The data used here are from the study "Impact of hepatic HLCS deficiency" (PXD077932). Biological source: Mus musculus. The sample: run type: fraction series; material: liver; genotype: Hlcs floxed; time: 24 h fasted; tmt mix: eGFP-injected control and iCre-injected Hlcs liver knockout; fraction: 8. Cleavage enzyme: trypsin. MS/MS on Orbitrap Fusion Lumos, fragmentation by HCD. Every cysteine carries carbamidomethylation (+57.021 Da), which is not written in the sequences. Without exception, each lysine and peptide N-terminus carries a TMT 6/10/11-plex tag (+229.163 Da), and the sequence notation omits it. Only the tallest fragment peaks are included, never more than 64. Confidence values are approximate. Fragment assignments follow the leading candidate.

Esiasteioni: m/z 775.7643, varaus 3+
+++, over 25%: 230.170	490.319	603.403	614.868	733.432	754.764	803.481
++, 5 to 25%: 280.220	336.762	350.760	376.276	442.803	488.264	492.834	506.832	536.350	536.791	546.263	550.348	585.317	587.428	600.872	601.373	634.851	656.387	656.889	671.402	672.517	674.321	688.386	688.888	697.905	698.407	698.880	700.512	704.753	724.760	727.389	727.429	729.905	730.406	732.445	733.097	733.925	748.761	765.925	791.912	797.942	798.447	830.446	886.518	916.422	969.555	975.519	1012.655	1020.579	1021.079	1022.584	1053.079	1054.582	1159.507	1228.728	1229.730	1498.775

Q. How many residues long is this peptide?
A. It contains 14 residues.

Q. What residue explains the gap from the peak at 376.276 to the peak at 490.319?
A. Gap 114.043: asparagine (N), residue mass 114.043.

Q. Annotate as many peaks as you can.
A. 490.319 [y2], 614.868 [b7++], 603.403 [y3], 230.170 [whole tag], 803.481 [y5], 732.445 [y4], 587.428 [b1], 700.512 [b2], 376.276 [y1], 886.518 [y6-CH4SO], 688.888 [b8++ 13C], 550.348 [b6++], 506.832 [b5++], 350.760 [b2++], 688.386 [b8++], 1229.730 [b7 13C], 1228.728 [b7], 1012.655 [b5], 442.803 [b4++], 672.517 [a2]

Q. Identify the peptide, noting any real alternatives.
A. KLPSQSEM(+15.99)M(+15.99)AEINK
Posterior probability: 99%

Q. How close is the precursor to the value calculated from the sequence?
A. Taking 775.7636 as the calculated m/z, the error equals +1.0 ppm.